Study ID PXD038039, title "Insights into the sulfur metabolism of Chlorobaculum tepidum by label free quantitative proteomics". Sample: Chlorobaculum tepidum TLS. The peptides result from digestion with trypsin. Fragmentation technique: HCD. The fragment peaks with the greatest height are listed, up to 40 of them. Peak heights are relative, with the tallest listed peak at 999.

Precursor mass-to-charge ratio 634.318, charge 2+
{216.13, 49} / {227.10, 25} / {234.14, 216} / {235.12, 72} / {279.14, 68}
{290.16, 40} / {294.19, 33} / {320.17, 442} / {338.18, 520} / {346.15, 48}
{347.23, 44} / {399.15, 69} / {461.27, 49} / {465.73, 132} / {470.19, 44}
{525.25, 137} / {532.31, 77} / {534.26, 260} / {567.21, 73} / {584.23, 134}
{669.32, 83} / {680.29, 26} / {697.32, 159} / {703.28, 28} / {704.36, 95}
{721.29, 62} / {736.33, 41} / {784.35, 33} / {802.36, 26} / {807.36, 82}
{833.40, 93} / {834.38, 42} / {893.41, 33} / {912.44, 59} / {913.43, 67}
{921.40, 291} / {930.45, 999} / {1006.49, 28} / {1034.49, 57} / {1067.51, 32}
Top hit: LSHLDPENQSK
Certainty: favoured
Neutral mass: 1266.621 Da
Assigned peaks: 930.45 y8 | 338.18 b3 | 320.17 b3-H2O | 534.26 y9++ | 234.14 y2 | 525.25 y9-H2O++ | 465.73 y8++ | 913.43 y8-NH3 | 912.44 y8-H2O | 1034.49 b9 | 216.13 y2-H2O | 1067.51 y9 | 1006.49 a9 | 227.10 int PE